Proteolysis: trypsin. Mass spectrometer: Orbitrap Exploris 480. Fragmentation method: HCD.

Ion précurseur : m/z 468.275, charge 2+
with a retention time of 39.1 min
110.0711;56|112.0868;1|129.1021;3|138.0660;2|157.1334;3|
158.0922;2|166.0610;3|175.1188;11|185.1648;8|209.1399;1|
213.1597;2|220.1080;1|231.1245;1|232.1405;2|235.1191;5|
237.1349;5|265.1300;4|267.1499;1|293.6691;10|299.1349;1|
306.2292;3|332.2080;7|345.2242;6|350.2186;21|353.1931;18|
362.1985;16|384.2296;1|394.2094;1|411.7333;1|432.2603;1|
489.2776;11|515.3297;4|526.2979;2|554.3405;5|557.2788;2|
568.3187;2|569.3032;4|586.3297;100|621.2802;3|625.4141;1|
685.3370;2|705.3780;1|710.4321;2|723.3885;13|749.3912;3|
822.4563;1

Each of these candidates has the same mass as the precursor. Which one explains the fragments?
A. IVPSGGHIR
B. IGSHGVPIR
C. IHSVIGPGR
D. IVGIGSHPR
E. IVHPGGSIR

IVHPGGSIR, labeled E. Matching the b and y ions to the spectrum gives 6 for A, 3 for B, 4 for C, 6 for D and 11 for E.

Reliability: 99%
Annotation: {"immonium H": 110.0711, "immonium R-NH3": 112.0868, "y1-NH3": 158.0922, "y1": 175.1188, "a2": 185.1648, "int VH-CO": 209.1399, "b2": 213.1597, "int HP": 235.1191, "int VH": 237.1349, "y6^2": 293.6691, "int PGGS": 299.1349, "b3-H2O": 332.2080, "b3": 350.2186, "y7-H2O^2": 353.1931, "y7^2": 362.1985, "y8^2": 411.7333, "y4": 432.2603, "y5": 489.2776, "y6-H2O": 568.3187, "y6-NH3": 569.3032, "y6": 586.3297, "y7-H2O": 705.3780, "y7": 723.3885, "y8": 822.4563}